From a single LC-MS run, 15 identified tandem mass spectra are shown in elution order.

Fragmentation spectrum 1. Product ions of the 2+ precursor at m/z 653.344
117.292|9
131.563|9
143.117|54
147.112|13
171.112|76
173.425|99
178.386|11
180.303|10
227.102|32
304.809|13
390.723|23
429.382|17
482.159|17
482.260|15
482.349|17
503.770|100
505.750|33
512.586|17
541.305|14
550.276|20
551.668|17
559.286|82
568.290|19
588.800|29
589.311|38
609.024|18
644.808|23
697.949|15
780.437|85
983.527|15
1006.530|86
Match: AVEPEPAAEHKK (prob. 90%)
PTMs: none; Molecular formula: C57H92N16O19; Share of listed intensity explained: 57%; Cleavages seen: 5 of 11; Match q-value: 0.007; Protein's organism: [Clostridium] asparagiforme; Stretches of unproven order: A1-V2, P4-E5, P6-A8, E9-K11
Peak assignments: 503.770 is y9^2 | 1006.530 is y9 | 780.437 is y7 | 559.286 is y10-18^2 | 171.112 is b2 | 143.117 is a2 | 227.102 is internal-EP | 390.723 is y7^2 | 568.290 is y10^2 | 541.305 is y4 | 147.112 is y1

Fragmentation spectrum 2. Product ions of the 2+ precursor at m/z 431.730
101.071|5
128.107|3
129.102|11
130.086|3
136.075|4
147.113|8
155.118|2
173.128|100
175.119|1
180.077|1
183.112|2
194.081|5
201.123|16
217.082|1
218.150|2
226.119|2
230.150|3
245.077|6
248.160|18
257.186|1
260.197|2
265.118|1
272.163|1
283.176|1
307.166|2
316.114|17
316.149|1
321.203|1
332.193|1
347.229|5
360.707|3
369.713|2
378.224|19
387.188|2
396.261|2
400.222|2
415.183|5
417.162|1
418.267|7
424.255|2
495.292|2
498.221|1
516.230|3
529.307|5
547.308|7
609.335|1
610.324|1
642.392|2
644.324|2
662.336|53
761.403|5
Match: TVDEAVTK (prob. 99%)
PTMs: none; Molecular formula: C36H63N9O15; Share of listed intensity explained: 78%; Cleavages seen: 7 of 7; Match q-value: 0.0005; Stretches of unproven order: none
Peak assignments: 173.128 is a2 | 662.336 is y6 | 248.160 is y2 | 316.114 is internal-DEA | 201.123 is b2 | 129.102 is y1-18 | 147.113 is y1 | 547.308 is y5 | 418.267 is y4 | 245.077 is internal-DE | 415.183 is internal-VDEA | 347.229 is y3 | 761.403 is y7 | 130.086 is y1-17 | 230.150 is y2-18 | 516.230 is b5 | 644.324 is y6-18 | 183.112 is b2-18 | 498.221 is b5-18 | 316.149 is b3 | 272.163 is internal-AVT | 217.082 is internal-DE-28

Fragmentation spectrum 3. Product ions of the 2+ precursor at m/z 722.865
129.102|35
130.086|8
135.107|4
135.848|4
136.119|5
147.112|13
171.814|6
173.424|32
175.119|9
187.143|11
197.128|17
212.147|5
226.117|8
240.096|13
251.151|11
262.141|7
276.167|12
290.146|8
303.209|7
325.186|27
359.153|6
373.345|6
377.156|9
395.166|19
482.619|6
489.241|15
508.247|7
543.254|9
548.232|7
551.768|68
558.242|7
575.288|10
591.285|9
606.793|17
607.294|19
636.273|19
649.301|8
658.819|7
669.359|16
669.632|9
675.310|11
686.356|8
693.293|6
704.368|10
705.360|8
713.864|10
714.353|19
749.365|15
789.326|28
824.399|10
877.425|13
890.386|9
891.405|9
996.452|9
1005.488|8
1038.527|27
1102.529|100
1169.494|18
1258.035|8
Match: LTQPQQLM[Oxidation]AQDR (prob. 99%)
PTMs: oxidation on M8; Molecular formula: C59H101N19O21S; Share of listed intensity explained: 50%; Cleavages seen: 8 of 11; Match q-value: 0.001; Stretches of unproven order: L1-Q3, A9-Q10
Peak assignments: 1102.529 is y9 | 551.768 is y9^2 | 1038.527 is y9-64 | 325.186 is b3-18 | 714.353 is precursor-17^2 | 636.273 is y5 | 607.294 is y10-17^2 | 606.793 is y10-18^2 | 197.128 is b2-18 | 489.241 is y4 | 749.365 is y6 | 877.425 is y7 | 187.143 is a2 | 713.864 is precursor-18^2 | 175.119 is y1 | 543.254 is y9-17^2 | 1005.488 is y8 | 290.146 is y2 | 226.117 is internal-QP

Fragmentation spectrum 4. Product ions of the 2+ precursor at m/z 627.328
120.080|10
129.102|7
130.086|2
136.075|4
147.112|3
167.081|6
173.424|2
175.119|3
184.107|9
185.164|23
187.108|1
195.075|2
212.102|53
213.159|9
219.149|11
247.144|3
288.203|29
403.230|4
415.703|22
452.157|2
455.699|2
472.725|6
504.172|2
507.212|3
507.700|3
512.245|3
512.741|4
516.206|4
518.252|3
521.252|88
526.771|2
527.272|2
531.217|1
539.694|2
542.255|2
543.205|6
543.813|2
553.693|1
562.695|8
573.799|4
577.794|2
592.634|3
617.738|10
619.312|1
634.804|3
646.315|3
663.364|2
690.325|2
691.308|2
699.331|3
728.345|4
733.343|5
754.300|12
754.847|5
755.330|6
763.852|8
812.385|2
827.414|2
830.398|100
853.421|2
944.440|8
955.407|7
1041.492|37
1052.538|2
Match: VIPNPSQDDIR (prob. 99%)
PTMs: none; Molecular formula: C53H88N16O19; Share of listed intensity explained: 72%; Cleavages seen: 10 of 10; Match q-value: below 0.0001; Stretches of unproven order: none
Peak assignments: 830.398 is y7 | 521.252 is y9^2 | 212.102 is internal-PN | 1041.492 is y9 | 288.203 is y2 | 185.164 is a2 | 415.703 is y7^2 | 213.159 is b2 | 184.107 is internal-PN-28 | 944.440 is y8 | 543.205 is internal-PSQDD | 472.725 is y8^2 | 733.343 is y6 | 403.230 is y3 | 512.741 is y9-17^2 | 175.119 is y1 | 646.315 is y5 | 518.252 is y4 | 512.245 is y9-18^2 | 577.794 is y10^2 | 812.385 is y7-18

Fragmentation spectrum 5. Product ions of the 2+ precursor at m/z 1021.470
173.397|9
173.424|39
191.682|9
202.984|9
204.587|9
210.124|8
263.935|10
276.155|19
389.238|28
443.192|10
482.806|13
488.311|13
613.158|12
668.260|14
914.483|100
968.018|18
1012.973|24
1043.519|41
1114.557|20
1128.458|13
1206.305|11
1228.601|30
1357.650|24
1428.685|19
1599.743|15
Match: AGQGEGNAENAEPDDVVIEK (prob. 99%)
PTMs: none; Molecular formula: C83H132N24O36; Share of listed intensity explained: 72%; Cleavages seen: 10 of 19; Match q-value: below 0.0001; Stretches of unproven order: A1-E5, G6-N7, P13-V16, E19-K20
Peak assignments: 914.483 is y8 | 1043.519 is y9 | 1228.601 is y11 | 389.238 is y3 | 1012.973 is precursor-17^2 | 1357.650 is y12 | 1114.557 is y10 | 276.155 is y2 | 1428.685 is y13 | 1599.743 is y15 | 668.260 is b8-17 | 1128.458 is b12 | 488.311 is y4 | 443.192 is b5

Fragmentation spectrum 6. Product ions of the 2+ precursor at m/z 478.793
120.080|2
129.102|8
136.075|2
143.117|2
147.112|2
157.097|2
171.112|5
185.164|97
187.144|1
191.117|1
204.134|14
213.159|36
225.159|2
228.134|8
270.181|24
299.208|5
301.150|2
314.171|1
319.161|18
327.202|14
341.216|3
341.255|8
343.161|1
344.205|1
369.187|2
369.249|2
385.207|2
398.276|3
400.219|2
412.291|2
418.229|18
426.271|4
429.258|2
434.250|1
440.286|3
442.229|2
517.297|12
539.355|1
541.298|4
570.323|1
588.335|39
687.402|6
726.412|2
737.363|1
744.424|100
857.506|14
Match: VLGVAVVDGK (prob. 99%)
PTMs: none; Molecular formula: C43H77N11O13; Share of listed intensity explained: 93%; Cleavages seen: 9 of 9; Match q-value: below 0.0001; Protein's organism: Enterocloster hominis; Stretches of unproven order: none
Peak assignments: 744.424 is y8 | 185.164 is a2 | 588.335 is y6 | 213.159 is b2 | 270.181 is b3 | 418.229 is y4 | 319.161 is y3 | 327.202 is internal-GVAV | 204.134 is y2 | 857.506 is y9 | 517.297 is y5 | 228.134 is internal-GVA | 341.255 is a4 | 129.102 is y1-18 | 687.402 is y7 | 171.112 is internal-LG | 440.286 is b5 | 341.216 is internal-LGVA | 369.249 is b4 | 143.117 is internal-LG-28 | 400.219 is y4-18 | 147.112 is y1 | 385.207 is internal-AVVD | 726.412 is y8-18 | 429.258 is y9^2 | 412.291 is a5 | 157.097 is internal-GV | 301.150 is y3-18 | 314.171 is internal-VVD | 344.205 is y7^2 | 539.355 is b6 | 570.323 is y6-18

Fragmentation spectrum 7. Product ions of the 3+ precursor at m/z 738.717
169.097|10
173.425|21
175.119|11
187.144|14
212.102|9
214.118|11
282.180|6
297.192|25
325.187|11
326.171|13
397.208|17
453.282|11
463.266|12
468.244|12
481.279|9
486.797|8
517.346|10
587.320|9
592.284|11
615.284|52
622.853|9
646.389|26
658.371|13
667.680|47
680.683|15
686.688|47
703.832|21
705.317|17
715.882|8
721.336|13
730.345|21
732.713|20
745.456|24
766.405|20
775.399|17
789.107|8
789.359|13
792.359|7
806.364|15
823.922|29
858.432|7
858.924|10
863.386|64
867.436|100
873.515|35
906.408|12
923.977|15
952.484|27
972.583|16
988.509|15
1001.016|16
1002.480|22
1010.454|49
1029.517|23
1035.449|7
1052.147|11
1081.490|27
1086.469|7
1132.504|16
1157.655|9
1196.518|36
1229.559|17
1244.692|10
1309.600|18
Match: GVGPGLSDTDASGQVQVETLKR (prob. 99%)
PTMs: none; Molecular formula: C92H156N28O35; Share of listed intensity explained: 49%; Cleavages seen: 17 of 21; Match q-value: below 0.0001; Protein's organism: Enterocloster citroniae; Stretches of unproven order: G1-V2, G13-Q14, T19-K21
Peak assignments: 867.436 is y16^2 | 686.688 is y20^3 | 667.680 is y19^3 | 873.515 is y7 | 823.922 is y15^2 | 952.484 is y18^2 | 646.389 is y5 | 745.456 is y6 | 1029.517 is y20^2 | 732.713 is precursor-18^3 | 766.405 is y14^2 | 1001.016 is y19^2 | 972.583 is y8 | 923.977 is y17^2 | 658.371 is y12^2 | 463.266 is b6-18 | 175.119 is y1 | 214.118 is b3 | 325.187 is internal-GPGL | 453.282 is a6 | 517.346 is y4 | 1244.692 is y11 | 858.924 is y16-17^2 | 481.279 is b6 | 622.853 is y11^2 | 1157.655 is y10 | 212.102 is internal-GPG | 715.882 is y13^2 | 486.797 is y8^2 | 858.432 is y16-18^2
Probable co-eluting peptide: VNPIKGTYDPPENAEWGSSR (3+, m/z 739.69): 592.284 is y5 | 792.359 is y7 | 906.408 is y8 | 988.509 is b9 | 1035.449 is y9 | 1132.504 is y10 | 1229.559 is y11

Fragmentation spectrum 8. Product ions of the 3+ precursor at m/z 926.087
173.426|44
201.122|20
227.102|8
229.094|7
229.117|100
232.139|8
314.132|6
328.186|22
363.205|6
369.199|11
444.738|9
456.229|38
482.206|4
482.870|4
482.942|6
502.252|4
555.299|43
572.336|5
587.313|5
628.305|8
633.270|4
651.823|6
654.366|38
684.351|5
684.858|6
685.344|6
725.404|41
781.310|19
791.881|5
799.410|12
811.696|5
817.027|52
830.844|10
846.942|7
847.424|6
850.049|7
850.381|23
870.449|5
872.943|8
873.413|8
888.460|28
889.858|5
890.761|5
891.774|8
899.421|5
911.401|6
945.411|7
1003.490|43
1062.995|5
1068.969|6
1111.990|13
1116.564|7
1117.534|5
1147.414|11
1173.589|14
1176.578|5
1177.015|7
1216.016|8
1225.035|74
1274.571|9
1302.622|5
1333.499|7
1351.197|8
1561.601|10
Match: VEVPESWKNC[+58.0055]EDEGLDYAVVSHGR (prob. 90%)
Protein's organism: Enterocloster citroniae
Peak assignments: 229.117 is b2 | 1225.035 is y21^2 | 817.027 is y21^3 | 1003.490 is y9 | 555.299 is y5 | 725.404 is y7 | 456.229 is y4 | 654.366 is y6 | 888.460 is y8 | 328.186 is b3 | 201.122 is a2 | 1173.589 is y11 | 1111.990 is y19^2 | 369.199 is y3 | 830.844 is b14^2 | 1274.571 is y22^2 | 444.738 is y8^2 | 227.102 is internal-PE | 232.139 is y2 | 628.305 is internal-PESWK | 1216.016 is y21-18^2 | 850.049 is y22^3 | 1116.564 is y10 | 314.132 is internal-PES | 651.823 is y12^2 | 363.205 is y7^2 | 1302.622 is y12 | 870.449 is y8-18 | 502.252 is y9^2

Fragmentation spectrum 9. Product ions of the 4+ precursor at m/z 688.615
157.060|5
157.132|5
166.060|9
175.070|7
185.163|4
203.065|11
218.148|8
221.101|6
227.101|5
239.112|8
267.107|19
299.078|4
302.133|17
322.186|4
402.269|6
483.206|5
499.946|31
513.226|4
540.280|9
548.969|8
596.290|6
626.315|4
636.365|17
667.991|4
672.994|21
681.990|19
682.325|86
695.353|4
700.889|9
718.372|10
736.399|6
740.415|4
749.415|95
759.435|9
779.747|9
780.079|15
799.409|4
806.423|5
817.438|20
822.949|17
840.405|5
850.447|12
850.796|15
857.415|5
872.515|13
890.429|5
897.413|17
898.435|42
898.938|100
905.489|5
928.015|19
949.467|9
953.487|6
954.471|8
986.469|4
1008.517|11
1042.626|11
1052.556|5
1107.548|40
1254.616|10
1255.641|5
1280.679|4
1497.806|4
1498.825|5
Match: SDVIALHC[+58.0055]PLFPETQGIINKDAIAK (prob. 90%)
Protein's organism: Enterocloster citroniae
Peak assignments: 749.415 is y14^2 | 1107.548 is b10 | 499.946 is y14^3 | 817.438 is y22^3 | 928.015 is y17^2 | 822.949 is y15^2 | 302.133 is b3 | 897.413 is b8 | 636.365 is y12^2 | 780.079 is y21^3 13C | 872.515 is y8 | 1008.517 is y18^2 | 203.065 is b2 | 1042.626 is y10 | 1254.616 is b11 | 718.372 is y19^3 | 779.747 is y21^3 | 759.435 is y7 | 700.889 is y13^2 | 548.969 is y15^3 | 218.148 is y2 | 175.070 is a2 | 736.399 is b7 | 402.269 is y4 | 227.101 is internal-PE | 322.186 is internal-ALH | 626.315 is internal-PETQGI | 299.078 is internal-HC[+58.0055] | 513.226 is internal-PETQG | 740.415 is y14-18^2 | 1497.806 is y14

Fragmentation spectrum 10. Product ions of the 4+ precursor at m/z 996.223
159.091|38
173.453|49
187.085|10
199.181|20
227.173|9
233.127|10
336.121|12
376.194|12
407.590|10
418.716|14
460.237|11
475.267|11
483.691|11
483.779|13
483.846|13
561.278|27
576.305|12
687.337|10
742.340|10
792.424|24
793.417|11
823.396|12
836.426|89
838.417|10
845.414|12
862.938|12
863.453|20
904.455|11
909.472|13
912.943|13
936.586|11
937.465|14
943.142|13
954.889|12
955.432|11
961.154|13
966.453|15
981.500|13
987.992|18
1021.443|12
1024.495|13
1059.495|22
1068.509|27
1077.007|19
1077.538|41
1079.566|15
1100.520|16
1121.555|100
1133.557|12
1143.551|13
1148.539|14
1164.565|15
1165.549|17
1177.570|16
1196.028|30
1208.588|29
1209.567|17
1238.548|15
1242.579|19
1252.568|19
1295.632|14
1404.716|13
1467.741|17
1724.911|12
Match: LITQLFGDRM[+15.9949]YIANATGC[+58.0055]SSIWGNSSPSTPYTVNSR (prob. 90%)
Protein's organism: Enterocloster citroniae
Peak assignments: 1121.555 is y10 | 836.426 is y7 | 159.091 is imm(W) | 1208.588 is y11 | 561.278 is y10^2 | 199.181 is a2 | 1252.568 is y34^3 | 1165.549 is b21^2 | 1467.741 is b12 | 1100.520 is b20-17^2 | 1295.632 is y12 | 418.716 is y7^2 | 937.465 is y8 | 1024.495 is y9 | 376.194 is y3 | 576.305 is y5 | 475.267 is y4 | 904.455 is b16-17^2 | 460.237 is y8-18^2 | 227.173 is b2

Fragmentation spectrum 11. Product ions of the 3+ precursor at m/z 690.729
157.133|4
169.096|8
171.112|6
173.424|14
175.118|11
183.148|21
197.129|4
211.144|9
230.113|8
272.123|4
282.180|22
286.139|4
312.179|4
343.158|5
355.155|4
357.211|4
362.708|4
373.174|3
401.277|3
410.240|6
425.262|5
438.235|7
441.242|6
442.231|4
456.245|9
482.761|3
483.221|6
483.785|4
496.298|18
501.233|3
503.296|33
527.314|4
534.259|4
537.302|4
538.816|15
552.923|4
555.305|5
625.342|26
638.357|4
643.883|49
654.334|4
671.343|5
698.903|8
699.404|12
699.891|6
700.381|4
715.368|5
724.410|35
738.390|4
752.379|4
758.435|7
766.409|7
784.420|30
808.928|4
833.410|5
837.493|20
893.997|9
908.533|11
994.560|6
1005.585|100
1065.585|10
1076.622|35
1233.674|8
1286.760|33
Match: LGIGDVTQPIAPAIVEALHR (prob. 99%)
PTMs: none; Molecular formula: C93H156N26O27; Share of listed intensity explained: 84%; Cleavages seen: 15 of 19; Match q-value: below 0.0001; Protein's organism: [Clostridium] asparagiforme; Stretches of unproven order: L1-G2, G4-D5, T7-Q8, P9-I10
Peak assignments: 1005.585 is y9 | 643.883 is y12^2 | 724.410 is y6 | 1076.622 is y10 | 1286.760 is y12 | 503.296 is y9^2 | 784.420 is b8 | 625.342 is y5 | 282.180 is internal-PIA | 183.148 is internal-PI-28 | 837.493 is y7 | 496.298 is y4 | 538.816 is y10^2 | 699.404 is y13-17^2 | 175.118 is y1 | 908.533 is y8 | 1065.585 is b11 | 211.144 is internal-PI | 893.997 is y17^2 | 456.245 is b5 | 169.096 is internal-AP | 230.113 is internal-TQ | 698.903 is y13-18^2 | 1233.674 is b13 | 758.435 is y14^2 | 766.409 is b8-18 | 438.235 is b5-18 | 410.240 is y7-18^2 | 994.560 is b10 | 171.112 is b2 | 343.158 is internal-GIGD | 425.262 is y3 | 312.179 is y2 | 638.357 is b7-18 | 537.302 is b6-18 | 272.123 is internal-GDV | 362.708 is y6^2 | 286.139 is internal-IGD | 373.174 is internal-GDVT

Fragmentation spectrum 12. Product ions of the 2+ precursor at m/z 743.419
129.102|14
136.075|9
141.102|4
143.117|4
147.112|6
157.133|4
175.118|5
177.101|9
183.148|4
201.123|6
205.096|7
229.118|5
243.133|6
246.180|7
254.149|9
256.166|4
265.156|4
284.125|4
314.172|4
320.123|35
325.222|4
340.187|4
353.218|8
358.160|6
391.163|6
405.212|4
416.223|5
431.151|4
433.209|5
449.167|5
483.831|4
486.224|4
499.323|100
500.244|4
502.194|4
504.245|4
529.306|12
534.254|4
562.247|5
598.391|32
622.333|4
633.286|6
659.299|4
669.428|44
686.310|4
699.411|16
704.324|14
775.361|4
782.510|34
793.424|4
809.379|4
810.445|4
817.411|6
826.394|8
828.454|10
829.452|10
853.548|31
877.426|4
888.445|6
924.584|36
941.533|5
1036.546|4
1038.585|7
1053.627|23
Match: GFDLEAALAVPGVVK (prob. 99%)
PTMs: none; Molecular formula: C69H112N16O20; Share of listed intensity explained: 72%; Cleavages seen: 11 of 14; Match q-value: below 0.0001; Protein's organism: [Clostridium] asparagiforme; Stretches of unproven order: G1-F2, P11-V13
Peak assignments: 499.323 is y5 | 669.428 is y7 | 924.584 is y10 | 320.123 is b3 | 782.510 is y8 | 598.391 is y6 | 853.548 is y9 | 1053.627 is y11 | 704.324 is b7 | 129.102 is y1-18 | 177.101 is a2 | 254.149 is internal-VPG | 353.218 is internal-VPGV | 246.180 is y2 | 205.096 is b2 | 201.123 is internal-DL-28 | 358.160 is internal-DLE | 243.133 is internal-LE | 147.112 is y1 | 888.445 is b9 | 633.286 is b6 | 817.411 is b8 | 433.209 is b4 | 229.118 is internal-DL | 562.247 is b5 | 405.212 is a4 | 534.254 is a5 | 314.172 is internal-LEA | 686.310 is b7-18 | 256.166 is internal-AAL

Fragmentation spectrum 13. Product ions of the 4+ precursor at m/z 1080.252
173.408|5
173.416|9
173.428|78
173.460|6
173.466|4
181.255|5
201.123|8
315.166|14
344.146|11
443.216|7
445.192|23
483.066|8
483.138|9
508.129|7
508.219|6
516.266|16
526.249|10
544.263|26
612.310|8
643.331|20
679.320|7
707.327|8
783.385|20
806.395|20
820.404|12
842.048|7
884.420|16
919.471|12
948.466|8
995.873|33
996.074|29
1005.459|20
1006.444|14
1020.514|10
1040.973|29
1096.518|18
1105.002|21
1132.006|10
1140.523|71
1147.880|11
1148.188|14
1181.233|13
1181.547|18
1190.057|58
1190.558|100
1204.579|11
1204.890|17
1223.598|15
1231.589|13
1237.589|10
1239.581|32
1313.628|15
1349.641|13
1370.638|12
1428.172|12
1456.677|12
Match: VTDEVVYLTADEEDNFVVAQANEALDEDGHFVHNNVSGR (prob. 90%)
PTMs: none; Molecular formula: C185H277N51O69; Share of listed intensity explained: 55%; Cleavages seen: 15 of 38; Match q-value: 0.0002; Protein's organism: [Clostridium] asparagiforme; Stretches of unproven order: V1-T2, D3-E4, A10-F16, N22-D28, G29-V32, H33-R39
Peak assignments: 1190.558 is y22^2 13C | 1140.523 is y21^2 | 1190.057 is y22^2 | 1239.581 is y23^2 | 1040.973 is y19^2 | 544.263 is b5 | 445.192 is b4 | 1105.002 is y20^2 | 643.331 is b6 | 1005.459 is y18^2 | 806.395 is b7 | 783.385 is y7 | 1181.547 is y22-17^2 | 516.266 is a5 | 1223.598 is y11 | 919.471 is b8 | 344.146 is internal-DEV | 1132.006 is y21-17^2 | 1020.514 is b9 | 526.249 is b5-18 | 612.310 is y11^2 | 201.123 is b2 | 443.216 is internal-DEVV

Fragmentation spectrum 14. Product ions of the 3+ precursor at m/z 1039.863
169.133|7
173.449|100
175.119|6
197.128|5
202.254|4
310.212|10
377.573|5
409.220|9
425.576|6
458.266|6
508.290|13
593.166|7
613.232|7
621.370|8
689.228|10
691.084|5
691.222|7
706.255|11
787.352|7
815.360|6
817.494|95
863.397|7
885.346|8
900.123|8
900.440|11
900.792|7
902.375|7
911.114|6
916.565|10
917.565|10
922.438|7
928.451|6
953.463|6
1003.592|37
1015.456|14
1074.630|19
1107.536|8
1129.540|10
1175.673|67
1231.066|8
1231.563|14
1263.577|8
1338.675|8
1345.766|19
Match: MNGC[+58.0055]ELPVIINSGSGNQGITASVPVIVYAR (prob. 90%)
Peak assignments: 817.494 is y7 | 1175.673 is y11 | 1003.592 is y9 | 1345.766 is y13 | 1074.630 is y10 | 1015.456 is b9 | 508.290 is y4 | 706.255 is b6 | 689.228 is b6-17 | 917.565 is y8 13C | 916.565 is y8 | 310.212 is internal-LPV | 409.220 is y3 | 885.346 is b8-17 | 621.370 is y5 | 593.166 is b5 | 902.375 is b8 | 169.133 is internal-PV-28 | 175.119 is y1 | 197.128 is internal-PV

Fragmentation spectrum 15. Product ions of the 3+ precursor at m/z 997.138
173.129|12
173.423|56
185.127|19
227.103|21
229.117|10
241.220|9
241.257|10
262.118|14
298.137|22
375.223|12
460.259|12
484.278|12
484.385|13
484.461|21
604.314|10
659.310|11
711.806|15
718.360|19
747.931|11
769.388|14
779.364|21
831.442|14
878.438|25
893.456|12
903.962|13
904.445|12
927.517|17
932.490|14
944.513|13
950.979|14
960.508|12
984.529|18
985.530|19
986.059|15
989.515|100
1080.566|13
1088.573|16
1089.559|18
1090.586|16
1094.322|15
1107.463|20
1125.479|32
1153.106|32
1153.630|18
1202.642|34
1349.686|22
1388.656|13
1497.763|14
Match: AIIEGEM[Oxidation]DSYPEAAFFNVGTIDEVVEK (prob. 90%)
PTMs: oxidation on M7; Molecular formula: C133H201N29O47S; Share of listed intensity explained: 37%; Cleavages seen: 11 of 26; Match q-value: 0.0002; Protein's organism: Enterocloster hominis; Stretches of unproven order: A1-I2, I3-G5, E6-Y10, P11-F15, D22-V24, V25-K27
Peak assignments: 989.515 is y9 | 1202.642 is y11 | 1125.479 is b10 | 1349.686 is y12 | 298.137 is internal-PEA | 1107.463 is b10-18 | 185.127 is b2 | 718.360 is y6 | 1088.573 is y10 | 932.490 is y8 | 831.442 is y7 | 484.278 is b5 | 375.223 is y3

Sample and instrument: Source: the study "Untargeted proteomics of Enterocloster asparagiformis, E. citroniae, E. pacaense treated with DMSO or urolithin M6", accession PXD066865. Sample details: material: cell lysate; treatment: vehicle (DMSO); time: 4 h. Proteolysis: trypsin. Recorded on Orbitrap Fusion.